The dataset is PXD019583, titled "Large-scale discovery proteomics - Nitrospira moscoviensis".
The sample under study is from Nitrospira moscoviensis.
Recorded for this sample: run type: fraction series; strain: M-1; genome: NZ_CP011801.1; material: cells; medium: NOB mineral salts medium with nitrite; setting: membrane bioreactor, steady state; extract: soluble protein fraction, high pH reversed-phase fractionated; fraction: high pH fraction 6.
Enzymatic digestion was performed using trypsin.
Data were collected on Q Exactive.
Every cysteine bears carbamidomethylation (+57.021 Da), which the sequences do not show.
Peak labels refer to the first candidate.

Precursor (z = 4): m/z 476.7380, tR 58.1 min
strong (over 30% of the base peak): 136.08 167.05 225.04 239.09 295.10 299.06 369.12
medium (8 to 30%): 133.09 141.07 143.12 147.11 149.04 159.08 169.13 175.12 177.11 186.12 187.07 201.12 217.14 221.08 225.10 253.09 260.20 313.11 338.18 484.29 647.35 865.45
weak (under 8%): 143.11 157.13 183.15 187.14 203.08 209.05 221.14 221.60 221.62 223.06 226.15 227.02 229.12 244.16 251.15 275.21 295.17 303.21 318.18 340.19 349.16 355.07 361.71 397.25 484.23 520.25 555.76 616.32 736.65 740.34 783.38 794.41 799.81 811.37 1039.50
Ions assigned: 147.11 -> y1 +K, 260.20 -> y2 +L, 397.25 -> y3 +H, 484.29 -> y4 +S, 647.35 -> y5 +Y, 794.41 -> y6 +F, 865.45 -> y7 +A, 187.07 -> b2 +AD, 811.37 -> b7, 1039.50 -> b9 +VE, 520.25 -> b9++, 555.76 -> b10++ +A, 159.08 -> a2, 783.38 -> a7, 136.08 -> Y immonium
Peptide matches:
* ADLMKDHVEAFYSHLK 0.99
Elemental formula: C86H130N22O25S
Precursor mass error: -3.6 ppm
Share of listed intensity explained: 18%
Bonds covered: 9 of 15
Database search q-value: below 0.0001
Protein: Tetratricopeptide repeat protein (NITMOv2_3816, A0A0K2GGZ1)
Taxon: Nitrospira moscoviensis